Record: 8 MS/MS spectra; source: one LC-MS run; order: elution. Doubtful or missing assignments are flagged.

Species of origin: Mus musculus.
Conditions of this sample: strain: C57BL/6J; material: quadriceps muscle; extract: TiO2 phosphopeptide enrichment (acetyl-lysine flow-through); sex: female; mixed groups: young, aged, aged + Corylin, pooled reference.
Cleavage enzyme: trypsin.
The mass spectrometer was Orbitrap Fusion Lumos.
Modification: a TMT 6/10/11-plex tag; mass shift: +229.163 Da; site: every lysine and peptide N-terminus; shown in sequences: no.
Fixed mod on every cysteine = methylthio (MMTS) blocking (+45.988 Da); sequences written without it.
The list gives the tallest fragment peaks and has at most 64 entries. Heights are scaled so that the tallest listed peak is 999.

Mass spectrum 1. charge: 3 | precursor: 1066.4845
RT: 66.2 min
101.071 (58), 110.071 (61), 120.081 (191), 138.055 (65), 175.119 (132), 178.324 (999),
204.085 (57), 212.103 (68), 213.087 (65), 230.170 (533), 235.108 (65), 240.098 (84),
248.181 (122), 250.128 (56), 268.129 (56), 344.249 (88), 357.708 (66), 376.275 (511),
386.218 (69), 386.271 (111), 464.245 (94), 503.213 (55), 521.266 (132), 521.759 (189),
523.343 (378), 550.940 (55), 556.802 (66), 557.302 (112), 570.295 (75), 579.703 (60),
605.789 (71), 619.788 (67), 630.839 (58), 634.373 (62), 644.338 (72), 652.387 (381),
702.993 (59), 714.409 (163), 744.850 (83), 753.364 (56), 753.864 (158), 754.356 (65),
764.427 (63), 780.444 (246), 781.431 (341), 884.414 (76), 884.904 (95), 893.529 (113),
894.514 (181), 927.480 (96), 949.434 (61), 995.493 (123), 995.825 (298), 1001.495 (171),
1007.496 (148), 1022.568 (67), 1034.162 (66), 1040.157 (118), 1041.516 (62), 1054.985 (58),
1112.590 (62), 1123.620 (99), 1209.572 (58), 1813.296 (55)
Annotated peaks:
  101.071 Q immonium
  120.081 F immonium
  230.170 tag ion
  357.708 b5^2+
  376.275 y1
  386.218 b6^2+
  386.271 b1
  464.245 b8-H3PO4^2+
  521.266 b9-H3PO4^2+
  523.343 y2
  619.788 b10^2+
  634.373 y3-H2O
  644.338 b11-H3PO4^2+
  652.387 y3
  714.409 b5
  781.431 y4
  894.514 y5
  927.480 b8-H3PO4
  1022.568 y6
  1123.620 y7
Plausible peptides:
1) RAGAEGS[+79.9663]SNVFS[+79.9663]MFDQTQIQ[+0.9840]EFK via the M+1 peak | 0.60
2) RAGAEGS[+79.9663]SNVFS[+79.9663]MFDQTQ[+0.9840]IQEFK via the M+1 peak | 0.15
3) RAGAEGSS[+79.9663]NVFSMFDQT[+79.9663]QIQEFK via the M+2 peak | 0.05

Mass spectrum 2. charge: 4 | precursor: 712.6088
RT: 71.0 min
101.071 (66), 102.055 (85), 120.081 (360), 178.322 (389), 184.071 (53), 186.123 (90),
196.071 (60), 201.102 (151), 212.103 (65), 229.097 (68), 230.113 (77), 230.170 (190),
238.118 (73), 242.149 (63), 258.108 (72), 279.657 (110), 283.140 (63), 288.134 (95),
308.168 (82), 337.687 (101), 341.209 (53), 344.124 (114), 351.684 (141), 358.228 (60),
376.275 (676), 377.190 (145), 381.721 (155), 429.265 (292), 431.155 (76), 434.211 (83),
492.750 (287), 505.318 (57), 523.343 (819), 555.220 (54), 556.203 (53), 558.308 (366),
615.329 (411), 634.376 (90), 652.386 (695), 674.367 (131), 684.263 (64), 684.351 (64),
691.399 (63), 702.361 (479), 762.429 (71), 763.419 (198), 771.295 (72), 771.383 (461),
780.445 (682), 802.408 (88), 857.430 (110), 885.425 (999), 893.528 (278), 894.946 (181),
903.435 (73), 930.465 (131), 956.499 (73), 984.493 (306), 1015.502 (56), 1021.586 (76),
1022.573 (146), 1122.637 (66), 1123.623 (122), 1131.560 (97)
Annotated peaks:
  101.071 Q immonium
  102.055 E immonium
  120.081 F immonium
  230.170 tag ion
  376.275 y1
  381.721 y4-H2O^2+
  523.343 y2
  634.376 y3-H2O
  652.386 y3
  762.429 y4-H2O
  763.419 y4-NH3
  780.445 y4
  893.528 y5
  1021.586 y6
  1122.637 y7
  1131.560 y17^2+
Plausible peptides:
1) IEGGSSN[-17.0265]VFSMFEQTQIQEFK | 0.60
2) IEGGSSNVFSMFEQ[-17.0265]TQIQEFK | 0.10
Too few site-determining ions to place the modification firmly.

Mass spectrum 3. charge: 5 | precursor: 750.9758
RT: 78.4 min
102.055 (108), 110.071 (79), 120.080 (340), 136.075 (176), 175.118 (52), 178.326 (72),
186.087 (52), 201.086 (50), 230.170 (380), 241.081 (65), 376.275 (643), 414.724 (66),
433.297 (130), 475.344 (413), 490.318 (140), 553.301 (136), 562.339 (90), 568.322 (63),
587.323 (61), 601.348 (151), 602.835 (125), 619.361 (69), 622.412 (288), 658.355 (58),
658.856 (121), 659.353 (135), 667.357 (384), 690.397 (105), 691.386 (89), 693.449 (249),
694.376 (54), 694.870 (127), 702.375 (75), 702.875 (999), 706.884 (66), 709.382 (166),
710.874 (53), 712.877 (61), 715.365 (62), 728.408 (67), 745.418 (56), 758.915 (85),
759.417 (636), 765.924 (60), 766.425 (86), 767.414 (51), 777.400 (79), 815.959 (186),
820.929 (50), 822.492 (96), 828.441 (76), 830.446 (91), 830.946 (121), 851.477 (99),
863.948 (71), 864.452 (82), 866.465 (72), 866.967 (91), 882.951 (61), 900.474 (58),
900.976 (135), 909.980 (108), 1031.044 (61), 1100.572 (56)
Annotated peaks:
  102.055 E immonium
  120.080 F immonium
  136.075 Y immonium
  186.087 int GQ
  201.086 int EA
  230.170 tag ion
  376.275 y1
  475.344 y2
  553.301 b5^2+
  602.835 b6^2+
  622.412 y3
  658.355 b7-H2O^2+
  667.357 b7^2+
  693.449 y4
  702.875 b8^2+
  759.417 b9^2+
  815.959 b10^2+
  822.492 y5
  851.477 b11^2+
  1100.572 b16-H2O^2+
Plausible peptides:
1) MKEEEVEALLAGQEDSN[+0.9840]GCINYEAFVK | 0.40
2) MKEEEVEALLAGQEDSNGCIN[+0.9840]YEAFVK | 0.35
3) MKEEEVEALLAGQEDSNGCINYEAFVK via the M+1 peak | 0.10
Either deamidation, or the instrument picked a heavier isotope.

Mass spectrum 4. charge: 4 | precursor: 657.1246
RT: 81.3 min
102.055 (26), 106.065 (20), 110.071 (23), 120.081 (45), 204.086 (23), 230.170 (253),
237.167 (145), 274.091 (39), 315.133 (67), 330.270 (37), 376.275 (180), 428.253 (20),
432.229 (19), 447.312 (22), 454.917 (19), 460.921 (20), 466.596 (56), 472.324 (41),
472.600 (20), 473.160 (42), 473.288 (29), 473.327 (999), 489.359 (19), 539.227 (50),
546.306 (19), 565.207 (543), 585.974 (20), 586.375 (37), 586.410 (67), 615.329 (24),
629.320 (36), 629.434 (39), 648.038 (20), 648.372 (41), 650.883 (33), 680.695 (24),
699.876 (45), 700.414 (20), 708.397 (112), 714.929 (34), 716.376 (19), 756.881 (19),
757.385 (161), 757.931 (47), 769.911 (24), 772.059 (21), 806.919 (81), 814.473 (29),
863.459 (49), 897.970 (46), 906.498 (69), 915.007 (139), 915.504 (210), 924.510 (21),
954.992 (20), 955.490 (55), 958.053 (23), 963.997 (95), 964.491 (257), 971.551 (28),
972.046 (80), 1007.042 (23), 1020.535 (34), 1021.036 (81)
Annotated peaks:
  230.170 tag ion
  237.167 y2^2+
  376.275 y1
  473.288 int KD
  473.327 y2
  546.306 b4
  586.375 int LKD
  586.410 y3
  615.329 b5-H3PO4
  650.883 b9-H3PO4^2+
  699.876 b9^2+
  700.414 int NLKD
  708.397 b10-H3PO4^2+
  716.376 b6-H3PO4
  757.385 b10^2+
  757.931 b11-H3PO4^2+
  806.919 b11^2+
  814.473 b12-H3PO4^2+
  863.459 b12^2+
  897.970 b13-H2O^2+
  915.007 b14-H3PO4^2+
  915.504 b14-H3PO4^2+ iso1
  954.992 b14-H2O^2+
  955.490 b14-NH3^2+
  963.997 b14^2+
  971.551 b15-H3PO4^2+
  1020.535 b15^2+
  1021.036 b15^2+ iso1
Plausible peptides:
1) ASASS[+79.9663]TNLKDVLSNLIPK | 0.65
2) ASASST[+79.9663]NLKDVLSNLIPK | 0.25
Too few site-determining ions to place the modification firmly.

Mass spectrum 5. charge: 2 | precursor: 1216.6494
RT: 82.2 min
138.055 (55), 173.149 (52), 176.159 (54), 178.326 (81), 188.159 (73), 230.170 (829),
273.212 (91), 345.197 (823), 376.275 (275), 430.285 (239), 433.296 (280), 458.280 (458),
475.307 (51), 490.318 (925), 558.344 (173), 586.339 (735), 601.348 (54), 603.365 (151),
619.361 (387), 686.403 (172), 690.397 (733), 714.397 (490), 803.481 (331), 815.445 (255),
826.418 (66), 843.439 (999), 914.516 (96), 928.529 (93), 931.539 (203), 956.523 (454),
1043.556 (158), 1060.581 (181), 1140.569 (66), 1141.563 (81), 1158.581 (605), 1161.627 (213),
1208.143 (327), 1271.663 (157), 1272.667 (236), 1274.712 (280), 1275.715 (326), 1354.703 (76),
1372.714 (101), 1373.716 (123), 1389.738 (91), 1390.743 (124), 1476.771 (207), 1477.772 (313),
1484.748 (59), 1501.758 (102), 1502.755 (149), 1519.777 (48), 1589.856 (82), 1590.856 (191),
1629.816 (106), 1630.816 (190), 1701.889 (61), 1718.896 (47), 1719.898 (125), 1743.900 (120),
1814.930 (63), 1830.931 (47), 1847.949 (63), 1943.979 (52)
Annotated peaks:
  230.170 tag ion
  345.197 b1
  376.275 y1
  430.285 a2
  433.296 y2
  458.280 b2
  490.318 y3
  558.344 a3
  586.339 b3
  601.348 y4-H2O
  619.361 y4
  686.403 a4
  690.397 y5
  714.397 b4
  803.481 y6
  815.445 a5
  826.418 b5-NH3
  843.439 b5
  914.516 y7-NH3
  928.529 a6
  931.539 y7
  956.523 b6
  1043.556 b7
  1060.581 y8
  1140.569 b8-H2O
  1141.563 b8-NH3
  1158.581 b8
  1161.627 y9
  1208.143 precursor-NH3^2+
  1271.663 b9
  1272.667 b9 iso1
  1274.712 y10
  1275.715 y10 iso1
  1354.703 b10-H2O
  1372.714 b10
  1373.716 b10 iso1
  1389.738 y11
  1390.743 y11 iso1
  1476.771 y12
  1477.772 y12 iso1
  1501.758 b11
  1502.755 b11 iso1
  1589.856 y13
  1629.816 b12
  1630.816 b12 iso1
  1718.896 y14
Plausible peptides:
1) N[+0.9840]LQQEISDLTEQIAEGGK | 0.99
Mods: deamidation on N1
Intensity explained: 90%
Order taken from the database: none

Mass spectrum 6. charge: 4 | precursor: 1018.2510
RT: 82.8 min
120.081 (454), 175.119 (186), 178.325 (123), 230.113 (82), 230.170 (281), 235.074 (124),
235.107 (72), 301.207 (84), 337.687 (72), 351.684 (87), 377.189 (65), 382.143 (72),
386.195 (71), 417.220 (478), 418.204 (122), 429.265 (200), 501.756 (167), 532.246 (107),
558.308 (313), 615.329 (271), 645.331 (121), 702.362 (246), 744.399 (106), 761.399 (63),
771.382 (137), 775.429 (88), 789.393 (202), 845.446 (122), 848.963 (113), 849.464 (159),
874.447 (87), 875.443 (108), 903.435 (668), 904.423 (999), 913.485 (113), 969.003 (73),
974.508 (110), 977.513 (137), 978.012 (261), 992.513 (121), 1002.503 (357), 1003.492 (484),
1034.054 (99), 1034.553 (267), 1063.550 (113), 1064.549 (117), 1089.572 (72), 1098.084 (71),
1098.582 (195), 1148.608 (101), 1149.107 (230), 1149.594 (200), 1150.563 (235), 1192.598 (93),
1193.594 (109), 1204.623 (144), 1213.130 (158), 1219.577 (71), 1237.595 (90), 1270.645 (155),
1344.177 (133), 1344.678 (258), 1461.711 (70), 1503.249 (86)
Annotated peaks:
  120.081 F immonium
  175.119 y1
  230.113 int TQ
  230.170 tag ion
  235.074 int SM[+15.9949]
  235.107 int FS
  301.207 b1
  382.143 int FSM[+15.9949]
  417.220 y3
  429.265 b3
  532.246 y4
  558.308 b4
  615.329 b5
  645.331 y5
  702.362 b6
  744.399 y6
  761.399 a7
  771.382 b7-H2O
  775.429 y11^2+
  789.393 b7
  845.446 y7
  848.963 y12^2+
  849.464 y12^2+ iso1
  875.443 a8
  903.435 b8
  913.485 y13^2+
  969.003 y14-NH3^2+
  974.508 y8-H2O
  977.513 y14^2+
  978.012 y14^2+ iso1
  992.513 y8
  1002.503 b9
  1034.054 y15^2+
  1063.550 y9
  1064.549 y9 iso1
  1089.572 y16-NH3^2+
  1098.084 y16^2+
  1148.608 y17^2+
  1149.107 y17^2+ iso1
  1192.598 y10
  1193.594 y10 iso1
  1204.623 y18-NH3^2+
  1213.130 y18^2+
  1219.577 b11-NH3
  1270.645 y19^2+
  1344.177 y20^2+
  1344.678 y20^2+ iso1
Plausible peptides:
1) AGAEGSSNVFSM[+15.9949]FDQ[+0.9840]TQIQEFKEAFTVIDQNR | 0.65
2) AGAEGSSNVFSM[+15.9949]FDQTQ[+0.9840]IQEFKEAFTVIDQNR | 0.20
3) AGAEGSSNVFSM[+15.9949]FDQTQIQ[+0.9840]EFKEAFTVIDQNR | 0.05
Too few site-determining ions to place the modification firmly.

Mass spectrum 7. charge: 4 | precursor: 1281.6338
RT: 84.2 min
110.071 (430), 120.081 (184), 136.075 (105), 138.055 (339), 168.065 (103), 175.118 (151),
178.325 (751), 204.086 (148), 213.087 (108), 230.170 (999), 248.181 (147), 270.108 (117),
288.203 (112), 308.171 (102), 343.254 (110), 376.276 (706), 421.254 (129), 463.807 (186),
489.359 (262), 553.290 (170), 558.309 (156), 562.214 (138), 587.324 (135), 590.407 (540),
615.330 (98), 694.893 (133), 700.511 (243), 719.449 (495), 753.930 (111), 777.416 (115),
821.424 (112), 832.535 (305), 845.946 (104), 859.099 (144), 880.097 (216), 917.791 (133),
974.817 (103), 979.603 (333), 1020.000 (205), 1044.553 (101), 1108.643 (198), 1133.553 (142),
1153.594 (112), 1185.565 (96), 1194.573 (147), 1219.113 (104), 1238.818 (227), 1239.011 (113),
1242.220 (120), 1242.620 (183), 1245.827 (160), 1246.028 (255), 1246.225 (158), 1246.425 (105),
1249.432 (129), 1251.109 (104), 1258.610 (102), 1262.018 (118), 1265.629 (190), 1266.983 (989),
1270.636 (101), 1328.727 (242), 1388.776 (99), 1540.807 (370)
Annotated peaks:
  110.071 H immonium
  120.081 F immonium
  136.075 Y immonium
  213.087 int DP
  230.170 tag ion
  270.108 int PDG
  308.171 int GIH
  343.254 b1
  376.276 y1
  421.254 int GIHI
  463.807 b4^2+
  489.359 y2
  562.214 int PDGYE
  590.407 y3
  700.511 b2
  719.449 y4
  777.416 b9^2+
  832.535 y5
  880.097 b18^3+
  917.791 b19^3+
  979.603 y6
  1108.643 y7
  1185.565 b16-H2O^2+
  1194.573 b16^2+
  1251.109 b17^2+
  1265.629 precursor-CH4SO^4+
  1328.727 y9
  1388.776 b8-CH4SO
  1540.807 y11
Plausible peptides:
1) LKPESM[+15.9949]YETW[+3.9949]EDDLDGIHIVAFAEEADPDGYEFLETLK | 0.35

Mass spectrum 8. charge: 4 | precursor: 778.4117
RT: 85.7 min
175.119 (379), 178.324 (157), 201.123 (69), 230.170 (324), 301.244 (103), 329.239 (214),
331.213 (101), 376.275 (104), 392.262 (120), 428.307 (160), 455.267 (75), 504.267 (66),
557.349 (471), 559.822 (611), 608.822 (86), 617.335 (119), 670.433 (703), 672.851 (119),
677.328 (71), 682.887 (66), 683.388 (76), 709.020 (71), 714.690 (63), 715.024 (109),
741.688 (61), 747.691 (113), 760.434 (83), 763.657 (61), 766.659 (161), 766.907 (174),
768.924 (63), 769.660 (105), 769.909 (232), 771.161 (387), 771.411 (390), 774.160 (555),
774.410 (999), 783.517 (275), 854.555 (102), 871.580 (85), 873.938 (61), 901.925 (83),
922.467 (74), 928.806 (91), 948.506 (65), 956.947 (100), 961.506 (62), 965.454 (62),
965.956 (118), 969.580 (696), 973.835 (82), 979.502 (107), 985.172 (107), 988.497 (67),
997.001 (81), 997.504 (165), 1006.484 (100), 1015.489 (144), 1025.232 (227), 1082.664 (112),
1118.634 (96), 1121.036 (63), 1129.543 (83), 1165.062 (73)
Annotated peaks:
  175.119 y1
  201.123 int SL
  230.170 tag ion
  301.244 a1
  329.239 b1
  331.213 y3^2+
  428.307 b2
  557.349 b3
  559.822 y7^2+
  608.822 y8-NH3^2+
  617.335 y8^2+
  670.433 b4
  714.690 y16^3+
  715.024 y16^3+ iso1
  774.160 precursor-NH3^4+
  774.410 precursor-NH3^4+ iso1
  783.517 b5
  854.555 b6
  956.947 y14-NH3^2+
  965.454 y14^2+
  965.956 y14^2+ iso1
  969.580 b7
  1006.484 y15-NH3^2+
  1082.664 b8
  1118.634 y7
Plausible peptides:
1) VVELLADIVQNSSLEDSQIEKER + a calcium ion in place of two protons (+37.947 Da) (site open) | 0.90